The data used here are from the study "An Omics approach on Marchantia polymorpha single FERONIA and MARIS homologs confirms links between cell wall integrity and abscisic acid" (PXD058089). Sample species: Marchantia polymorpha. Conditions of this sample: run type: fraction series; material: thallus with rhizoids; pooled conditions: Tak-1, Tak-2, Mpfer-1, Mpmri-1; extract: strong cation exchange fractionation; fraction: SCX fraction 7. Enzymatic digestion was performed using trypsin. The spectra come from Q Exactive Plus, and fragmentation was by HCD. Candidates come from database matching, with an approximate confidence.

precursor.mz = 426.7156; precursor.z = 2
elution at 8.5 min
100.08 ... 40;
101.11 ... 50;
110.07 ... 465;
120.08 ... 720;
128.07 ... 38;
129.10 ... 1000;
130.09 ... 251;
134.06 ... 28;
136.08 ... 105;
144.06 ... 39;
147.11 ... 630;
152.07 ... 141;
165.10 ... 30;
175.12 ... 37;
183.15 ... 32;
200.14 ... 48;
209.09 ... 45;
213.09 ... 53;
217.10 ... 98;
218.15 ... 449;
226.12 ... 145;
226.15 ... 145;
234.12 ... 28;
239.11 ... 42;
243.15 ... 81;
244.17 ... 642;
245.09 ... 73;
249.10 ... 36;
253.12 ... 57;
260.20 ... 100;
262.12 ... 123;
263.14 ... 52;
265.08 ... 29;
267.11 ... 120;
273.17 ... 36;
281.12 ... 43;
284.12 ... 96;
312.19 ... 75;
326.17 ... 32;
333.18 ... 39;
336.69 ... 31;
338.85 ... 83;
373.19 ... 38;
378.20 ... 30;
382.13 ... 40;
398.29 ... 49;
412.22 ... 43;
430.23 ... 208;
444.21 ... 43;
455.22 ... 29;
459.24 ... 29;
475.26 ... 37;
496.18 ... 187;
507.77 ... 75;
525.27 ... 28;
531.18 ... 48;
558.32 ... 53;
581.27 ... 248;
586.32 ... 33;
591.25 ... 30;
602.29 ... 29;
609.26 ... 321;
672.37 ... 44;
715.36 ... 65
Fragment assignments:
- 147.11: y1+ +K
- 244.17: y2+ +P
- 586.32: y6+
- 715.36: y7+ +E
- 267.11: b2+ +HE
- 382.13: b3+ +D
- 496.18: b5+ +GG
- 609.26: b6+ +I
- 129.10: y1-H2O+
- 130.09: y1-NH3+
- 226.15: y2-H2O+
- 249.10: b2-H2O+
- 591.25: b6-H2O+
- 239.11: a2+
- 581.27: a6+
- 101.11: immonium K
- 110.07: immonium H
Leading candidate: HEDGGIPK, very strong
Elemental formula: C36H57N11O13
Mass error: +3.4 ppm
Cleavages seen: 6 of 7
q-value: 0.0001
Protein match: Uncharacterized protein (AXG93_107s1260, A0A176WJA8)
Residues: 209-216
Order not shown by the fragments: none